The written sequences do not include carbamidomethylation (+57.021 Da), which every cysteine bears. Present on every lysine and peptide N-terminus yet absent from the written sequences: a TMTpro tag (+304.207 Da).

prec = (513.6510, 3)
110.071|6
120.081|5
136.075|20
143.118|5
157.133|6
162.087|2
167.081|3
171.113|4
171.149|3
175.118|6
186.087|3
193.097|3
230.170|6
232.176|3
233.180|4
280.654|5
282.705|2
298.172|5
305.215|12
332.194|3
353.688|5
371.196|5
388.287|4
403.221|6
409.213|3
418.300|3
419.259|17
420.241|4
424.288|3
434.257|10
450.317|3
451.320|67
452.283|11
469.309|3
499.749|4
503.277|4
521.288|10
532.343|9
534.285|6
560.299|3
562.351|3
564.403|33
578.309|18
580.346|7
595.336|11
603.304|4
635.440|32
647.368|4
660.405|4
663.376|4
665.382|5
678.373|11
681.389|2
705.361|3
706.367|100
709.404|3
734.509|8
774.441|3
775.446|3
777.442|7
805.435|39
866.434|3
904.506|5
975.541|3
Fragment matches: y1 +K (451.32) | y2 +I (564.40) | y2 2+ (282.71) | y3 +A (635.44) | y4 +V (734.51) | b1 +E (434.26) | b2 +S (521.29) | b3 +G (578.31) | b4 +Q (706.37) | b5 +V (805.44) | b6 +V (904.51) | b7 +A (975.54) | b2-H2O (503.28) | b3-H2O (560.30) | a4 (678.37) | a5 (777.44) | int(VA-CO) (143.12) | int(VA) (171.11) | int(GQ) (186.09) | intact tag (305.22)
Sequence: ESGQVVAIK, probability 0.99
Mods: only the fixed ones | Precursor mass error: -0.9 ppm | Bonds covered: 8 of 8 | Organism: Homo sapiens | Order not shown by the fragments: none

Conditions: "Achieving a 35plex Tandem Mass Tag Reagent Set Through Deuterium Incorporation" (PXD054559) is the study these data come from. Taxonomy: Homo sapiens. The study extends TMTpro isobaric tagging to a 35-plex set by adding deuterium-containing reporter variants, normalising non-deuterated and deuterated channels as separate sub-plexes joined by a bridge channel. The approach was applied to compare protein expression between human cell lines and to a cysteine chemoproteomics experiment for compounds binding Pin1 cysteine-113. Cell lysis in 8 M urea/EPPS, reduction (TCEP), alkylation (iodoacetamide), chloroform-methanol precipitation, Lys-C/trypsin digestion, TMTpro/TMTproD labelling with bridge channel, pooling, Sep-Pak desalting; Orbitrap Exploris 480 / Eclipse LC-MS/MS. The proteins had been digested by trypsin. Fragmentation type: HCD.